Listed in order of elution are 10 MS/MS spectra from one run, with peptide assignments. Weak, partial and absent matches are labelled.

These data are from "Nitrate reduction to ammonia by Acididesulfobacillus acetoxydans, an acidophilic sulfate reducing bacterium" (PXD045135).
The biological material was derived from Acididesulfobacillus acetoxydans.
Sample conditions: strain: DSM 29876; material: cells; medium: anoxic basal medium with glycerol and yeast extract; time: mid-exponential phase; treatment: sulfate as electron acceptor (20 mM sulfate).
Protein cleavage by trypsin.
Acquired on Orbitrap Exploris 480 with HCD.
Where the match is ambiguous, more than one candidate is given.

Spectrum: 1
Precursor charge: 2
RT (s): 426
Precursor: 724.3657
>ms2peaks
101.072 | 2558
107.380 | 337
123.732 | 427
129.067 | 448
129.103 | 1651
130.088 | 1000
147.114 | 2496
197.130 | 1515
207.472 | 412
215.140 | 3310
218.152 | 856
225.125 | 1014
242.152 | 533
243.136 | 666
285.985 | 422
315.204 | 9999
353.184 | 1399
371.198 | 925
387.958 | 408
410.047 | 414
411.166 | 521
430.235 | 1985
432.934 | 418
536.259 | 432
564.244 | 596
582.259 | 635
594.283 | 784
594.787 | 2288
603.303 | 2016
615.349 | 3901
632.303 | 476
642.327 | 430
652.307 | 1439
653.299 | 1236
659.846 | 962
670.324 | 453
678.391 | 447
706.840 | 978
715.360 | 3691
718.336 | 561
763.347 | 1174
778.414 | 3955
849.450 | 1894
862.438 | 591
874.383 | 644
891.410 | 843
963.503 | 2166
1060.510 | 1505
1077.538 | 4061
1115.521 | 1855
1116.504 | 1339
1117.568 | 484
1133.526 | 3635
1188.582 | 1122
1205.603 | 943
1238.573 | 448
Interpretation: ELQNNAYGKDPAK
Posterior probability: 99%
Annotation: y1 = 147.11 | y2 = 218.15 | y3 = 315.20 | y4 = 430.24 | y6 = 615.35 | y7 = 778.41 | y8 = 849.45 | y9 = 963.50 | y10 = 1077.54 | y11 = 1205.60 | y11²⁺ = 603.30 | y12²⁺ = 659.85 | b2 = 243.14 | b3 = 371.20 | b6 = 670.32 | b10 = 1133.53 | y1-H2O = 129.10 | y1-NH3 = 130.09 | y10-NH3 = 1060.51 | y11-NH3 = 1188.58 | y11-NH3²⁺ = 594.79 | b2-H2O = 225.13 | b3-H2O = 353.18 | b5-NH3 = 582.26 | b6-H2O = 652.31 | b6-NH3 = 653.30 | b10-H2O = 1115.52 | b10-NH3 = 1116.50 | a2 = 215.14 | a6 = 642.33 | prec-H2O²⁺ = 715.36 | int. LQ = 242.15 | imm. Q = 101.07

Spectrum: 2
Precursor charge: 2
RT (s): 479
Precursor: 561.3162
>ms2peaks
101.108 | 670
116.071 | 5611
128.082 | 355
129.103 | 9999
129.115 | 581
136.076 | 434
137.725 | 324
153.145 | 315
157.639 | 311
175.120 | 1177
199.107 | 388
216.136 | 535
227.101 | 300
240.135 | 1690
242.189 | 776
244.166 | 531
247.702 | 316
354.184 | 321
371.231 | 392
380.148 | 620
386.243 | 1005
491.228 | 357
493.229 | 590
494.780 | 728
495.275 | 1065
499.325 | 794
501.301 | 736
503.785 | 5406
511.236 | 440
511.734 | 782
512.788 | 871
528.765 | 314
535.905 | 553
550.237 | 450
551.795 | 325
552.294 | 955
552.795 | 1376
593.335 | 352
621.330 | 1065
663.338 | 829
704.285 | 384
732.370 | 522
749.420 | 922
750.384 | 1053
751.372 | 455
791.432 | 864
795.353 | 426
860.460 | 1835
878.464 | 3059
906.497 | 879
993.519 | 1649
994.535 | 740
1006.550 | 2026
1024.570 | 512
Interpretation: KSYELKEKP
Posterior probability: 99%
Annotation: y1 = 116.07 | y2 = 244.17 | y4 = 501.30 | y7 = 906.50 | y8 = 993.52 | b2 = 216.14 | b5 = 621.33 | b6 = 749.42 | b7 = 878.46 | b8 = 1006.55 | b8²⁺ = 503.79 | b2-NH3 = 199.11 | b7-H2O = 860.46 | b8-H2O²⁺ = 494.78 | b8-NH3²⁺ = 495.28 | a1 = 101.11 | a5 = 593.34 | prec-NH3²⁺ = 552.80 | int. LK = 242.19 | int. ELK = 371.23 | int. SYE = 380.15 | int. KEK = 386.24 | int. SYEL = 493.23 | int. LKEK = 499.33 | imm. Y = 136.08

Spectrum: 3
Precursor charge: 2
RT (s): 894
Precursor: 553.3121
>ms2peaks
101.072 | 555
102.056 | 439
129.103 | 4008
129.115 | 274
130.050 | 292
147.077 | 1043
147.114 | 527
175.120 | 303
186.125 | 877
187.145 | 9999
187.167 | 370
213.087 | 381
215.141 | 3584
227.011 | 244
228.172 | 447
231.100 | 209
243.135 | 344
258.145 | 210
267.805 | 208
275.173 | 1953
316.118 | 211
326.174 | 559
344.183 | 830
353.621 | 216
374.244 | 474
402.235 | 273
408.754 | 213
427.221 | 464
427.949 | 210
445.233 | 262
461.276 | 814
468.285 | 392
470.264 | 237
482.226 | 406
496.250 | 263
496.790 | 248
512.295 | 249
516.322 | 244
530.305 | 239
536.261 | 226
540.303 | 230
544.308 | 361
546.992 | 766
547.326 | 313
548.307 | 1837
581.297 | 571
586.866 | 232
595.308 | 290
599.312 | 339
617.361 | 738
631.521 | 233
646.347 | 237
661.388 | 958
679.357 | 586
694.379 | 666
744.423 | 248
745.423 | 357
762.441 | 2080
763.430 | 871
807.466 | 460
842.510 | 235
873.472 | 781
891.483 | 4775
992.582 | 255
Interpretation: TLETLSSVKQ
Posterior probability: 99%
Annotation: y1 = 147.08 | y2 = 275.17 | y3 = 374.24 | y4 = 461.28 | y5 = 548.31 | y6 = 661.39 | y7 = 762.44 | y8 = 891.48 | b2 = 215.14 | b3 = 344.18 | b4 = 445.23 | y1-NH3 = 130.05 | y2-NH3 = 258.15 | y7-H2O = 744.42 | y8-H2O = 873.47 | b3-H2O = 326.17 | b4-H2O = 427.22 | b5-H2O = 540.30 | a2 = 187.15 | prec-H2O²⁺ = 544.31 | int. ET-H2O = 213.09 | int. VK = 228.17 | int. ET = 231.10 | int. LE = 243.14 | int. SSVK = 402.24 | imm. Q = 101.07 | imm. E = 102.06

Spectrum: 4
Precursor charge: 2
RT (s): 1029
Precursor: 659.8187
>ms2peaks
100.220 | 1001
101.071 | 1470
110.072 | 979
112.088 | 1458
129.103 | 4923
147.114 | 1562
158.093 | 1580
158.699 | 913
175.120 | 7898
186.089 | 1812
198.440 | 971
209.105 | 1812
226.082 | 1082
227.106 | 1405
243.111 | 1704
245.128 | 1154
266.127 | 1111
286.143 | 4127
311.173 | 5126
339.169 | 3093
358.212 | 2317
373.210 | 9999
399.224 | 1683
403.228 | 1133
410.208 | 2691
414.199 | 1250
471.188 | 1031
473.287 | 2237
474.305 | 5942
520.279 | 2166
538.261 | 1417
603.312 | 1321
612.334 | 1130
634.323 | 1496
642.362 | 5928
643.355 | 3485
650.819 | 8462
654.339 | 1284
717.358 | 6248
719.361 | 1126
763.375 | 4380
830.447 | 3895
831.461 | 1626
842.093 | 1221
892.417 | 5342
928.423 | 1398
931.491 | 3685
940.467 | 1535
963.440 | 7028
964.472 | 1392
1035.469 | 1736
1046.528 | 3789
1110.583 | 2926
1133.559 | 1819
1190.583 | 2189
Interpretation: QGGLAEENFPEK
Posterior probability: 99%
Annotation: y1 = 147.11 | y3 = 373.21 | y4 = 520.28 | y5 = 634.32 | y6 = 763.38 | y7 = 892.42 | y8 = 963.44 | y10 = 1133.56 | y11 = 1190.58 | b2 = 186.09 | b3 = 243.11 | y1-H2O = 129.10 | b3-NH3 = 226.08 | b4-NH3 = 339.17 | b5-NH3 = 410.21 | b6-H2O = 538.26 | b9-H2O = 928.42 | a1 = 101.07 | a2 = 158.09 | prec-H2O²⁺ = 650.82 | int. PE = 227.11 | int. FP = 245.13

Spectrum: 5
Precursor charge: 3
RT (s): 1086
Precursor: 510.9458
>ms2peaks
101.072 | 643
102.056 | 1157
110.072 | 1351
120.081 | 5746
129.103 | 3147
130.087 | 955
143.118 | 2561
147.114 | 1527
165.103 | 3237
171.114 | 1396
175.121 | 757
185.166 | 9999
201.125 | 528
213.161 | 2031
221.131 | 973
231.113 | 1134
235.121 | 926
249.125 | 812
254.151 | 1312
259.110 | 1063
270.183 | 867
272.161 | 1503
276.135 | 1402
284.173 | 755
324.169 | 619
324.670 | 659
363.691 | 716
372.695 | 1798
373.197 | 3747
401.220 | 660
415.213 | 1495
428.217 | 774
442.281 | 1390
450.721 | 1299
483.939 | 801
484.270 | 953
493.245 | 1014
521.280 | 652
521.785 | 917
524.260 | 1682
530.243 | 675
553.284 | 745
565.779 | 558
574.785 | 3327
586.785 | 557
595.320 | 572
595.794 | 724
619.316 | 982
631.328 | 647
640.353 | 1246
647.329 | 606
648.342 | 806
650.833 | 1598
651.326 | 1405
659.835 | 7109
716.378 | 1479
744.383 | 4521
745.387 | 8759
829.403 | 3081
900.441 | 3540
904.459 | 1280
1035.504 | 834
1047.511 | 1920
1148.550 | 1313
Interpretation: VIGLTFAGNKDMHK
Posterior probability: 99%
Annotation: y1 = 147.11 | y2 = 284.17 | y3 = 415.21 | y4 = 530.24 | y7 = 829.40 | y8 = 900.44 | y8²⁺ = 450.72 | y9 = 1047.51 | y9²⁺ = 524.26 | y10 = 1148.55 | y10²⁺ = 574.79 | y11²⁺ = 631.33 | y12²⁺ = 659.84 | y13²⁺ = 716.38 | b2 = 213.16 | b3 = 270.18 | y1-H2O = 129.10 | y1-NH3 = 130.09 | y10-H2O²⁺ = 565.78 | y12-H2O²⁺ = 650.83 | y12-NH3²⁺ = 651.33 | a2 = 185.17 | int. IG-CO = 143.12 | int. IG = 171.11 | int. TF-CO = 221.13 | int. TF-H2O = 231.11 | int. TF = 249.13 | int. GLT-H2O = 254.15 | int. GLT = 272.16 | int. FAG = 276.14 | imm. H = 110.07 | imm. F = 120.08

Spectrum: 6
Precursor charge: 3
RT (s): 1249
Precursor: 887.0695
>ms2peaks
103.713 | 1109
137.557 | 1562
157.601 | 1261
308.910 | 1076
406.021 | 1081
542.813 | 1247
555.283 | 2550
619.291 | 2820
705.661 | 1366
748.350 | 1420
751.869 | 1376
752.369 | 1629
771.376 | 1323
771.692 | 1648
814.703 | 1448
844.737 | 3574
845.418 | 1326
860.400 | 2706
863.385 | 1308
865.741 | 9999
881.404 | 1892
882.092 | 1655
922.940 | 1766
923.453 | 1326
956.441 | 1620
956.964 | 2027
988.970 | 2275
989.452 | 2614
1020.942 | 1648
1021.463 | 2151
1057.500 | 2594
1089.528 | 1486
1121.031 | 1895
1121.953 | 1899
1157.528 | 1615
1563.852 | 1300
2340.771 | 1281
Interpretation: AM[Oxidation]EAGAHMINDQWGLQRDPEM[Oxidation]AR
Posterior probability: 55%
Other contenders: anything else (45%)
Annotation: y5 = 619.29 | y12²⁺ = 751.87 | y15²⁺ = 922.94 | y19²⁺ = 1121.03 | b18²⁺ = 1020.94 | prec-CH4SO³⁺ = 865.74 | prec-NH3³⁺ = 881.40 | y12²⁺ M+1 = 752.37

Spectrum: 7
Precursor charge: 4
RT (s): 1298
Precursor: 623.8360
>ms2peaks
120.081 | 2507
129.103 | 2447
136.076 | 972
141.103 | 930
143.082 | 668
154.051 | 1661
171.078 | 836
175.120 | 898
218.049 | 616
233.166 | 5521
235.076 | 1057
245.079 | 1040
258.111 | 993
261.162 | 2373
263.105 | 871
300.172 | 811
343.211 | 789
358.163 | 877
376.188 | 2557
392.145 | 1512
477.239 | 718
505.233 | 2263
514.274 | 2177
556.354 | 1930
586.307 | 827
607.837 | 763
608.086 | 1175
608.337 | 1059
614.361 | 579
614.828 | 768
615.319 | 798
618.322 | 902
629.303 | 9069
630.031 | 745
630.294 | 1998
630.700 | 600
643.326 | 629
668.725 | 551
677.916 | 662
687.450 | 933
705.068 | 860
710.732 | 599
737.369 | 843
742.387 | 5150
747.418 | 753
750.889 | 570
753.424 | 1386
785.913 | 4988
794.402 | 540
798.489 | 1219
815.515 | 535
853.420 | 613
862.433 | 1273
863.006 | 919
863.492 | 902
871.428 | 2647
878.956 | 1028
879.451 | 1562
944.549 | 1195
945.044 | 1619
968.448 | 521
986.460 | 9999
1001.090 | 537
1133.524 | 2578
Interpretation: SM[Oxidation]EQIYEGAIKDPAKQGTKLLR
Posterior probability: 90%
Annotation: y1 = 175.12 | y6 = 687.45 | y7 = 815.52 | y10²⁺ = 556.35 | y12²⁺ = 677.92 | y15²⁺ = 798.49 | y16²⁺ = 863.01 | y17²⁺ = 944.55 | y17³⁺ = 630.03 | y18²⁺ = 1001.09 | y20³⁺ = 753.42 | b2 = 235.08 | b2-CH4SO = 171.08 | prec-CH4SO⁴⁺ = 607.84 | imm. Y = 136.08 | prec-CH4SO⁴⁺ M+1 = 608.09 | prec-CH4SO⁴⁺ M+2 = 608.34 | y17²⁺ M+1 = 945.04
Likely interfering peptide: IFDELNGNPAR [z=2] - b2 = 261.16 | y3 = 343.21 | b3 = 376.19 | b4 = 505.23 | y5 = 514.27 | b5 = 618.32

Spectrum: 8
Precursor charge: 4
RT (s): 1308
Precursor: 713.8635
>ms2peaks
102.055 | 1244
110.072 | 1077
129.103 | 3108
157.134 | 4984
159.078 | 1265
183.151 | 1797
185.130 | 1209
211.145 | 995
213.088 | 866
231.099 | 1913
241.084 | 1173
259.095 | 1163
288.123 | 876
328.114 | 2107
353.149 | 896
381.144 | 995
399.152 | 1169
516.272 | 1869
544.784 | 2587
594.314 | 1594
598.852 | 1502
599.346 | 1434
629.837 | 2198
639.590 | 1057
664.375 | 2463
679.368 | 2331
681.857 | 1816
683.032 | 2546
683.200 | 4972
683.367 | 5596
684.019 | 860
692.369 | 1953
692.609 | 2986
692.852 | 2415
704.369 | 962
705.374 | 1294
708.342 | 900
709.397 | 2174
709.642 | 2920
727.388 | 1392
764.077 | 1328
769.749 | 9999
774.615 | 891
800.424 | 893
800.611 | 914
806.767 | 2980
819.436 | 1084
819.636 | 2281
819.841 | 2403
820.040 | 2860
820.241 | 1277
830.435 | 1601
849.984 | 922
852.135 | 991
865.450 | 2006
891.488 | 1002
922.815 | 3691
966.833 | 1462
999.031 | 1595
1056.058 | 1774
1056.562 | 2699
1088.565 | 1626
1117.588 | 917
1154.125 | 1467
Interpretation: EESAEPVDLTGRPISNHEELQRFAK
Posterior probability: 60%
Other contenders: anything else (40%)
Annotation: y7 = 891.49 | y18²⁺ = 1056.06 | y18³⁺ = 704.37 | y20²⁺ = 1154.13 | y20³⁺ = 769.75 | y23³⁺ = 865.45 | b2 = 259.10 | y1-H2O = 129.10 | y12-H2O²⁺ = 727.39 | b2-H2O = 241.08 | b3-H2O = 328.11 | b4-H2O = 399.15 | a1 = 102.06 | a2 = 231.10 | imm. H = 110.07 | y18²⁺ M+1 = 1056.56

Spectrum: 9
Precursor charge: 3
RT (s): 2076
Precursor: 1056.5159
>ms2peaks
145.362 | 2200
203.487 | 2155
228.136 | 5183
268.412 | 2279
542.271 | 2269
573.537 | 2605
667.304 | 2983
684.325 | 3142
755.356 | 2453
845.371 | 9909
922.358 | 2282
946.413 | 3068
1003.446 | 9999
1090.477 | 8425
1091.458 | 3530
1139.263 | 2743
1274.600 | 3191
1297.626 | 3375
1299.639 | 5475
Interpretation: NNAEALAAQEDVAPVTIGEALSGTPAEERED
Posterior probability: 90%
Annotation: y7 = 845.37 | y8 = 946.41 | y9 = 1003.45 | y10 = 1090.48 | y12 = 1274.60 | b7 = 684.33 | b8 = 755.36 | b13 = 1297.63 | b7-NH3 = 667.30

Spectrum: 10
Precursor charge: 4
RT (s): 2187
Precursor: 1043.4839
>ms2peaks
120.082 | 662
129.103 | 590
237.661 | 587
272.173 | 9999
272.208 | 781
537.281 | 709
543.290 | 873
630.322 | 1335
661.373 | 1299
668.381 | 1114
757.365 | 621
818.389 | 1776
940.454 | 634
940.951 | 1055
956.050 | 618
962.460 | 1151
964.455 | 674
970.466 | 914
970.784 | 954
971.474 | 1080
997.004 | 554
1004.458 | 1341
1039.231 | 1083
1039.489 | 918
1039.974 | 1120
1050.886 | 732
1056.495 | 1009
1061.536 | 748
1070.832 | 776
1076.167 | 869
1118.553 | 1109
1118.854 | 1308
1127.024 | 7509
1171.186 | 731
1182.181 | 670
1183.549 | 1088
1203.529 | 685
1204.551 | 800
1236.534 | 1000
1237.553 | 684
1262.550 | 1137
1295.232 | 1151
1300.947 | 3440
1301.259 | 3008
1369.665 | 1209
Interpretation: LRLYDGEDVEGFNQKDLKDLMQEGDEEGEGMSGVDPR
Posterior probability: 90%
Annotation: y2 = 272.17 | y5 = 543.29 | y6 = 630.32 | y8 = 818.39 | y10 = 1004.46 | y12 = 1262.55 | y35³⁺ = 1301.26 | b5 = 661.37 | b8 = 962.46 | b9 = 1061.54 | b16²⁺ = 940.45 | b17²⁺ = 997.00 | b19²⁺ = 1118.55 | b25³⁺ = 970.47 | b27³⁺ = 1056.50 | prec-NH3⁴⁺ = 1039.23 | imm. F = 120.08 | b16²⁺ M+1 = 940.95 | prec-NH3⁴⁺ M+1 = 1039.49